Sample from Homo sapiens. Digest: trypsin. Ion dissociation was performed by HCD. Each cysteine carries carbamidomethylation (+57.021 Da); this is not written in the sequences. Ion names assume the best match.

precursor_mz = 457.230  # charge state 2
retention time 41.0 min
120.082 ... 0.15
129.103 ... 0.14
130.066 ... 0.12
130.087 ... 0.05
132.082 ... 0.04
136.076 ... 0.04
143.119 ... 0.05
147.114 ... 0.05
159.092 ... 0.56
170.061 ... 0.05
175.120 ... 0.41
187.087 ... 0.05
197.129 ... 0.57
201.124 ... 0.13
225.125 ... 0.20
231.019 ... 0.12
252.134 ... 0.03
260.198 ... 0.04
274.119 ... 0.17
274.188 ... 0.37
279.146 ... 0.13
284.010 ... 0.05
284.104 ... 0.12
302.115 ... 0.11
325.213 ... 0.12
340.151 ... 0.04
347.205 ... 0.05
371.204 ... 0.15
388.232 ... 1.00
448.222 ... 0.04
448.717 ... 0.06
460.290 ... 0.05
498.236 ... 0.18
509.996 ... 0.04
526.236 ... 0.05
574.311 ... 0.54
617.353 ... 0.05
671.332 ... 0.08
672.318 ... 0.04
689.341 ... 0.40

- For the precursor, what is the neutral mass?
  The value is 912.445 Da, the product of (m/z − 1.00728) and 2.

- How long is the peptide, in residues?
  It contains 7 residues.

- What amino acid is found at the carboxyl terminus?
  Arginine, symbol R.

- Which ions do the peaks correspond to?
  y1 +R (175.120); y2 +V (274.188); y3 +N (388.232); y4 +W (574.311); y5 +D (689.341); b2 +(-17.03)-QL (225.125); b3 +D (340.151); b4 +W (526.236); y3-NH3 (371.204); y4-NH3^2 (279.146); y5-H2O (671.332); y5-NH3 (672.318); a2 (197.129); a4 (498.236); prec-H2O^2 (448.222); prec-NH3^2 (448.717); internal DW-CO (274.119); internal DW (302.115); immonium W (159.092)

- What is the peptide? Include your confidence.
  (-17.03)-QLDWNVR
Assignment confidence: 98%

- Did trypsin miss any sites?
  Zero.

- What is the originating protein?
  Ceramide synthase 5 (CERS5, Q8N5B7), residues 114 to 120.

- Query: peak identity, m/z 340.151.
  m/z 340.151: b3, the first 3 residues (QLD), charge 1+.

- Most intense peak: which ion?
  Ion y3 is the peak at m/z 388.232: the last 3 residues (NVR), charge 1+.